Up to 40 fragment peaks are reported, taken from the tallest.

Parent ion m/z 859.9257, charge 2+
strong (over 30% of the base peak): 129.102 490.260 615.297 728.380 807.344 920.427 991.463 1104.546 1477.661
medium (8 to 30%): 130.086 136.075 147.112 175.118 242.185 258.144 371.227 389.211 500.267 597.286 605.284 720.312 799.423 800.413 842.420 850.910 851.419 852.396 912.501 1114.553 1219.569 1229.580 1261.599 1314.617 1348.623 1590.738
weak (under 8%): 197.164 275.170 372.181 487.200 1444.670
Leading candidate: KLEEDIALSDDTNQK
Match probability: 99%
Lower-ranked matches: -
Formula: C71H119N19O30 | Calculated mass: 1717.8370 Da | Mass error: -0.1 ppm | Share of listed intensity explained: 90% | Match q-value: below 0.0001 | Residues the ladder does not order: none
Annotated peaks:
129.102  y1-H2O
991.463  y9
807.344  y7
920.427  y8
728.380  b6
1477.661  y13
1104.546  y10
615.297  b5
490.260  y4
851.419  precursor-NH3++
912.501  b8
1219.569  y11
1348.623  y12
605.284  y5
799.423  b7
1114.553  b10
147.112  y1
1590.738  y14
850.910  precursor-H2O++
258.144  y2-NH3
500.267  b4
1229.580  b11
597.286  b5-H2O
242.185  b2
371.227  b3
130.086  y1-NH3
720.312  y6
389.211  y3
487.200  internal LEED
1444.670  b13
275.170  y2
372.181  y3-NH3

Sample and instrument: The sample comes from Nasonia vitripennis. Protease for the digest: trypsin. The data come from Q Exactive HF.